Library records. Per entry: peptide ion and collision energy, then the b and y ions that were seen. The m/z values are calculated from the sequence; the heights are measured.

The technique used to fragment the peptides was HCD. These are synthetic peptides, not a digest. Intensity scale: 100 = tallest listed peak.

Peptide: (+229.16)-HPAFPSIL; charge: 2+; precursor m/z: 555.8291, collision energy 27
[
(132.102 5) y1
(245.186 20) y2
(341.697 42) b4++
(367.229 25) b1
(390.224 9) b5++
(429.271 49) y4
(433.740 55) b6++
(490.282 12) b7++
(535.319 32) b3
(576.339 10) y5
(682.387 100) b4
(744.429 5) y7
(866.472 21) b6
(979.556 4) b7
]

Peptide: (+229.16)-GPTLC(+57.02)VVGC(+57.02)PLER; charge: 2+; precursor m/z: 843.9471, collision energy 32
[
(175.119 100) y1
(287.192 71) b1
(304.162 9) y2
(384.244 5) b2
(485.292 27) b3
(514.298 38) y4
(598.376 43) b4
(674.329 9) y5
(700.855 11) y12++
(731.350 45) y6
(758.407 55) b5
(830.419 43) y7
(857.475 68) b6
(929.487 32) y8
(956.544 61) b7
(1013.565 36) b8
(1089.518 62) y9
(1173.596 75) b9
(1202.602 24) y10
(1303.650 10) y11
(1383.733 12) b11
(1400.703 57) y12
(1512.775 41) b12
]

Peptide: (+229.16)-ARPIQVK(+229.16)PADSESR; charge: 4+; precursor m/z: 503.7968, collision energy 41
[
(175.119 44) y1
(229.158 13) b2++
(262.151 100) y2
(301.207 10) b1
(334.226 4) b4++
(381.175 5) y7++
(391.194 3) y3
(398.256 14) b5++
(417.948 12) b7+++
(447.790 6) b6++
(473.978 6) b9+++
(478.226 69) y4
(512.320 83) b10+++
(541.331 15) b11+++
(559.804 20) y8++
(584.345 25) b12+++
(593.253 14) y5
(609.338 15) y9++
(613.356 13) b13+++
(626.419 7) b7++
(667.445 4) b4
(673.367 13) y10++
(761.342 77) y7
(767.977 4) b10++
(795.504 7) b5
(894.572 12) b6
]

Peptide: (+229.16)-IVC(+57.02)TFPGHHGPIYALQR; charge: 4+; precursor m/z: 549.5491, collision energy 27
[
(175.119 2) y1
(303.178 3) y2
(325.685 1) y5++
(343.254 3) b1
(416.262 4) y3
(442.323 9) b2
(449.242 14) y12+++
(478.250 2) b11+++
(487.299 8) y4
(515.945 4) b12+++
(527.793 7) y9++
(593.978 1) b14+++
(596.323 6) y10++
(602.353 10) b3
(624.833 6) y11++
(639.834 1) b9++
(650.362 10) y5
(668.345 5) b10++
(673.360 100) y12++
(674.359 25) b16+++
(703.401 31) b4
(746.894 7) y13++
(763.446 2) y6
(773.414 4) b12++
(797.418 4) y14++
(850.469 5) b5
(860.499 2) y7
(917.520 6) y8
(1054.579 3) y9
]

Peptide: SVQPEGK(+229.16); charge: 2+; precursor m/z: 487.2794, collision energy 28
[
(187.108 22) b2
(315.166 23) b3
(330.200 38) y4++
(376.276 6) y1
(394.229 7) y5++
(433.297 14) y2
(562.340 7) y3
(659.393 100) y4
(787.451 2) y5
]

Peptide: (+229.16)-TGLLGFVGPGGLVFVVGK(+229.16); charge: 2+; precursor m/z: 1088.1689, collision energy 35
[
(331.218 19) b1
(376.276 31) y1
(388.239 19) b2
(433.297 80) y2
(501.323 69) b3
(532.366 59) y3
(614.407 60) b4
(631.434 31) y4
(671.429 58) b5
(778.502 45) y5
(818.497 99) b6
(877.571 23) y6
(917.566 98) b7
(974.587 58) b8
(990.655 8) y7
(1047.676 8) y8
(1104.698 9) y9
(1128.661 6) b10
(1185.683 19) b11
(1201.751 49) y10
(1258.772 100) y11
(1298.767 23) b12
(1357.840 28) y12
(1397.835 23) b13
(1504.909 10) y13
(1544.904 19) b14
(1561.930 32) y14
(1643.972 16) b15
(1675.014 10) y15
(1743.041 11) b16
(1800.062 4) b17
(1845.120 6) y17
]

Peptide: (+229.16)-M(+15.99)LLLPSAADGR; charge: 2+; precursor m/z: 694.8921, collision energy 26
[
(175.119 10) y1
(232.140 100) y2
(347.167 2) y3
(377.206 12) b1
(418.204 1) y4
(489.242 1) y5
(490.290 7) b2
(603.374 13) b3
(673.326 27) y7
(716.458 28) b4
(786.410 10) y8
(899.495 7) y9
(971.580 2) b7
(1012.579 10) y10
(1042.617 1) b8
(1157.644 20) b9
(1214.665 3) b10
]

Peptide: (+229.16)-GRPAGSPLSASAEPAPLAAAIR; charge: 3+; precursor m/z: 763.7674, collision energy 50
[
(175.119 100) y1
(222.150 5) b2++
(287.192 13) b1
(288.203 10) y2
(306.195 2) b4++
(334.706 10) b5++
(356.229 7) y7++
(359.240 12) y3
(378.222 28) b6++
(426.748 32) b7++
(430.277 22) y4
(443.293 23) b2
(483.290 48) b8++
(501.314 53) y5
(526.806 69) b9++
(540.346 3) b3
(562.325 33) b10++
(605.841 25) b11++
(611.383 5) b4
(614.398 33) y6
(641.359 8) b12++
(668.404 9) b5
(705.881 9) b13++
(711.451 62) y7
(755.436 18) b6
(782.488 24) y8
(852.489 7) b7
(879.541 74) y9
(965.573 9) b8
(1008.584 9) y10
(1052.605 7) b9
(1079.621 8) y11
(1166.653 7) y12
(1237.690 3) y13
(1324.722 5) y14
(1410.754 3) b13
]

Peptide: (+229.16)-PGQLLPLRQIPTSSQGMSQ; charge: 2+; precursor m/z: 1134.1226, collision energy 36
[
(147.076 10) y1
(234.108 19) y2
(384.244 17) b2
(512.303 54) b3
(616.887 16) b9++
(625.387 78) b4
(673.430 19) b10++
(738.471 100) b5
(859.512 14) b14++
(922.393 33) y9
(923.541 39) b15++
(948.608 11) b7
(952.052 82) b16++
(1017.572 31) b17++
(1061.088 27) b18++
(1104.709 14) b8
(1232.768 18) b9
(1319.637 6) y12
(1345.852 36) b10
(1529.774 68) y14
(1642.858 18) y15
(1718.016 6) b14
(1755.942 10) y16
(1941.022 6) y18
]

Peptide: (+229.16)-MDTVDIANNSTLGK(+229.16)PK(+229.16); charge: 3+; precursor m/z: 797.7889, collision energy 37
[
(361.211 13) b1
(376.276 16) y1
(415.797 5) y3++
(444.308 16) y4++
(473.328 100) y2
(476.238 38) b2
(500.850 11) y5++
(551.373 7) y6++
(577.285 20) b3
(594.889 17) y7++
(651.911 3) y8++
(676.354 17) b4
(708.932 6) y9++
(744.451 7) y10++
(791.381 95) b5
(800.993 8) y11++
(830.586 3) y3
(858.506 5) y12++
(887.608 30) y4
(904.465 28) b6
(958.565 4) y14++
(960.019 12) b14++
(975.502 19) b7
(1000.692 11) y5
(1016.078 2) y15++
(1089.545 9) b8
(1188.772 6) y7
(1203.588 4) b9
(1290.620 2) b10
(1302.815 4) y8
(1391.667 2) b11
(1416.858 4) y9
(1487.895 2) y10
]

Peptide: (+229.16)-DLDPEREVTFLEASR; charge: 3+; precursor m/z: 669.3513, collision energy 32
[
(175.119 3) y1
(333.188 4) y3
(345.197 2) b1
(458.281 1) b2
(478.256 2) b6++
(573.308 58) b3
(575.315 3) y5
(604.325 4) y10++
(670.361 24) b4
(716.370 2) b10++
(717.373 100) y12++
(722.383 1) y6
(772.912 2) b11++
(799.404 2) b5
(823.431 3) y7
(831.428 2) y14++
(837.433 5) b12++
(872.951 2) b13++
(916.467 2) b14++
(922.499 2) y8
(1051.542 2) y9
]

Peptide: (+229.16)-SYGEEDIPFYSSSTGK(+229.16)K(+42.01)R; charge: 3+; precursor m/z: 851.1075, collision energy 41
[
(175.119 16) y1
(317.202 25) b1
(345.224 2) y2
(380.256 1) y4++
(474.295 2) y6++
(480.266 14) b2
(517.811 2) y7++
(537.287 14) b3
(561.327 2) y8++
(642.859 3) y9++
(666.330 24) b4
(716.393 2) y10++
(759.504 3) y4
(764.920 9) y11++
(795.372 12) b5
(821.462 2) y12++
(860.552 3) y5
(910.399 100) b6
(947.584 4) y6
(1023.483 13) b7
(1034.616 5) y7
(1121.648 10) y8
(1284.711 7) y9
(1431.779 4) y10
(1528.832 8) y11
]

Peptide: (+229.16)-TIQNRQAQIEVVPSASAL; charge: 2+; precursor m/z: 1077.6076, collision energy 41
[
(132.102 3) y1
(203.139 4) y2
(290.171 2) y3
(331.218 11) b1
(444.302 7) b2
(545.293 5) y6
(572.361 8) b3
(641.875 16) b9++
(686.403 4) b4
(706.396 100) b10++
(755.931 18) b11++
(805.465 4) b12++
(842.505 4) b5
(1041.600 3) b7
(1169.659 3) b8
(1282.743 1) b9
(1411.786 12) b10
(1510.854 2) b11
]

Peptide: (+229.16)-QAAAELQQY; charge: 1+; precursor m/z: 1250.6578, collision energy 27
[
(310.140 1) y2
(358.229 17) b1
(429.266 21) b2
(438.198 2) y3
(500.303 32) b3
(571.340 38) b4
(700.383 90) b5
(751.362 1) y6
(813.467 94) b6
(822.399 1) y7
(893.436 4) y8
(941.525 100) b7
(1069.584 83) b8
]